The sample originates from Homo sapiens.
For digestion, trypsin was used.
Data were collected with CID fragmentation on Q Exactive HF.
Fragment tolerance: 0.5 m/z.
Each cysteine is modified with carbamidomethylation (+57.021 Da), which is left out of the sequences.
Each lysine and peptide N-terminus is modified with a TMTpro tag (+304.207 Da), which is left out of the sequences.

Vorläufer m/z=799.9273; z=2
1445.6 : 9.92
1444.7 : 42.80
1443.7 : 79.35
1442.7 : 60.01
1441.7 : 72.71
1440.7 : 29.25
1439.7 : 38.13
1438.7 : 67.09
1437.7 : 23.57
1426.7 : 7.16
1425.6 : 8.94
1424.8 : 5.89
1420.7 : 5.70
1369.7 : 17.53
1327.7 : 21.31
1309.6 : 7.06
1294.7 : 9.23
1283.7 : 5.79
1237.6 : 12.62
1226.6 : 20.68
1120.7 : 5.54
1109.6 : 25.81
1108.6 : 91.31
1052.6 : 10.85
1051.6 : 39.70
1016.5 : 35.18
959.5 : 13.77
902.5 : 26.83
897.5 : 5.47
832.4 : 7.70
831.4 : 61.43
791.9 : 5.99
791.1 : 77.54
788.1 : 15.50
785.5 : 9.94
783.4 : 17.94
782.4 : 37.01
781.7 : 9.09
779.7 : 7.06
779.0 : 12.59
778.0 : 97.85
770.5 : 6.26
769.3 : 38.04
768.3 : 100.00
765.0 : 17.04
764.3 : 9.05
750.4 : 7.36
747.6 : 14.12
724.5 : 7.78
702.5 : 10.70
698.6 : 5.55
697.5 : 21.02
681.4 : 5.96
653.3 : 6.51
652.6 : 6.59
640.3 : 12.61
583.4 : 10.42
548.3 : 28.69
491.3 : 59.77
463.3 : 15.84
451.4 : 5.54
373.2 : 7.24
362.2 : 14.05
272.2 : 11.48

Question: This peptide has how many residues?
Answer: 14 residues long.

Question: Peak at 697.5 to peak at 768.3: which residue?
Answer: They sit 70.8 apart, and that matches alanine (A) (residue mass 71.0).

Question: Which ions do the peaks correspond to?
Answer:
y2	272.2
b1	362.2
y3	373.2
a2	463.3
b2	491.3
b3	548.3
y5	583.4
y6	640.3
y7	697.5
y7 iso1	698.6
b5	702.5
y8-H2O	750.4
y8	768.3
y8 iso1	769.3
prec-H2O²⁺	791.1
b6	831.4
b6 iso1	832.4
y9	897.5
b7	902.5
b8	959.5
b9	1016.5
y11	1051.6
y11 iso1	1052.6
y12	1108.6
y12 iso1	1109.6
b11	1226.6
y13	1237.6
b12-H2O	1309.6
b12	1327.7
b13	1424.8

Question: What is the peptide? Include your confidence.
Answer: GEGPGEAGGPLTPR
Assignment confidence: secure
Runners-up: -